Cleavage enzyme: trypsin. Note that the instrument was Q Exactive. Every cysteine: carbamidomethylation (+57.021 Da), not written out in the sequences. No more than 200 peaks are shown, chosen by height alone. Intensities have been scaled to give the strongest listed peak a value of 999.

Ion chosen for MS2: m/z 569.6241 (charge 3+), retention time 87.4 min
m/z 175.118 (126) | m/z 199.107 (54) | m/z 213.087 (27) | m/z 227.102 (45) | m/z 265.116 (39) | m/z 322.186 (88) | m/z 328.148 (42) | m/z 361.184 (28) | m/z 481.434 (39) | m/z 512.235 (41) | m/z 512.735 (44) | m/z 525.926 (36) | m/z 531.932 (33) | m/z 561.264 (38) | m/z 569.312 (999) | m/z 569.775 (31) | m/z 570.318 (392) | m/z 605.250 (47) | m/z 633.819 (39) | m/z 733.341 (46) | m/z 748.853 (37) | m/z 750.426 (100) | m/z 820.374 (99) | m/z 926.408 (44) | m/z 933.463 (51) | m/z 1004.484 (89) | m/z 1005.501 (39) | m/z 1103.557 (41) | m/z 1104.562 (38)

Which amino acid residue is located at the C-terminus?
Arginine, R.

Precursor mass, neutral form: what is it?
1705.850 Da; that is (m/z − 1.00728) times 3.

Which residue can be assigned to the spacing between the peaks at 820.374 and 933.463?
Taking the difference yields 113.089, in agreement with leucine or isoleucine (L/I), residue mass 113.084.

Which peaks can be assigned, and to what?
y1 at 175.118; int PE-CO at 199.107; int PE at 227.102; int TY at 265.116; int PET at 328.148; y3 at 361.184; y5 at 605.250; y11^2 at 633.819; y6 at 733.341; y13^2 at 748.853; y7 at 820.374; y8 at 933.463; y9 at 1004.484; y10 at 1103.557; y10 13C at 1104.562

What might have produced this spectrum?
IPETYVALSKEDADR
Assignment confidence: confident, 99%

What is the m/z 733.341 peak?
The annotation at m/z 733.341 is y6, which stands for the last 6 residues (KEDADR), charge 1+.

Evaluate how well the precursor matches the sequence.
A theoretical m/z of 569.6247 puts the error at -1.1 ppm.

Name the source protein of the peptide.
NADH-quinone oxidoreductase subunit G (nuoG, Q9I0J6), residues 832 to 846.

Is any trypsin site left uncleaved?
1: after K10.